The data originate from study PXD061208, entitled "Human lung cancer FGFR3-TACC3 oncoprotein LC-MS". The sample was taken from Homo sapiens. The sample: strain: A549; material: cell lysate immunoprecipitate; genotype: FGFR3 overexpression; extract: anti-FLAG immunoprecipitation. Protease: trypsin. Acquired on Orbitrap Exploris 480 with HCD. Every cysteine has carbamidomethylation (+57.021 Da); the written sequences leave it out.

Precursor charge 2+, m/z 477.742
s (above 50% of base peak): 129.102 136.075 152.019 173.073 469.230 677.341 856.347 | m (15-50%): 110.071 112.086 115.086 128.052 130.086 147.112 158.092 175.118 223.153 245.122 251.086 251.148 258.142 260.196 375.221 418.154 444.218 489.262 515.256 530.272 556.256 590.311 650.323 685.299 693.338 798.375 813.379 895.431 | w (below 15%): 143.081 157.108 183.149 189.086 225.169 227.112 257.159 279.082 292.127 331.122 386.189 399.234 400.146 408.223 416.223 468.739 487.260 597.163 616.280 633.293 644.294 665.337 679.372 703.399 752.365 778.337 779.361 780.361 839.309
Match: RLEMYSR, probability 0.99
PTMs: none
Calculated mass: 953.4753 Da
Matched intensity: 30%
Bond coverage: 6 of 6
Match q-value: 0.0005
Protein: RNA cytidine acetyltransferase (NAT10, Q9H0A0)
Ion assignments: 112.09 is immonium R-NH3 | 136.08 is immonium Y | 157.11 is y1-H2O | 158.09 is y1-NH3 | 175.12 is y1 | 245.12 is y2-NH3 | 399.23 is b3 | 468.74 is parent-H2O(2+) | 469.23 is parent-NH3(2+) | 530.27 is b4 | 556.26 is y4 | 665.34 is a5 | 685.30 is y5 | 693.34 is b5 | 780.36 is b6 | 798.38 is y6